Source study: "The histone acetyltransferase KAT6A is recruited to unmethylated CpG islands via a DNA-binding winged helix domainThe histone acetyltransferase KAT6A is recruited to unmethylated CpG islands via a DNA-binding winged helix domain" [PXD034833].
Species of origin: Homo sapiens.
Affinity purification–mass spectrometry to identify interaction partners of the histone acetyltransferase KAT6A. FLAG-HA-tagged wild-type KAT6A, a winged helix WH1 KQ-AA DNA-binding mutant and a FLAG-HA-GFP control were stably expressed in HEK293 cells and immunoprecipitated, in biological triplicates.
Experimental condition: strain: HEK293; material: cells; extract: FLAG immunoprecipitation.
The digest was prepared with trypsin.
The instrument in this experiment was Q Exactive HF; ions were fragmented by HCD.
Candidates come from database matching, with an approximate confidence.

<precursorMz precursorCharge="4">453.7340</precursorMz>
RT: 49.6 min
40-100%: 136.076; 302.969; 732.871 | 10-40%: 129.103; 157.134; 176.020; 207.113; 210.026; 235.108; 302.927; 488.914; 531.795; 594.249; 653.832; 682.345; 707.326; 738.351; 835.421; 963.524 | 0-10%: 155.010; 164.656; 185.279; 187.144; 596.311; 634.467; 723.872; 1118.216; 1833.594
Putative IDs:
#1 YALTGDEVKKIC[+57.0215]MQR (confidence 0.99)
Formula: C77H130N22O24S2
Precursor mass error: -0.0 ppm
Share of listed intensity explained: 61%
Precursor neutral mass: 1810.907 Da
Fragment assignments: imm Y 136.076, y12++ 732.871, a2 207.113, y11++ 682.345, y7 963.524, y4 594.249, b2 235.108, y5 707.326, y6 835.421, y12+++ 488.914, y10++ 653.832, y8++ 531.795, y9++ 596.311, y12-H2O++ 723.872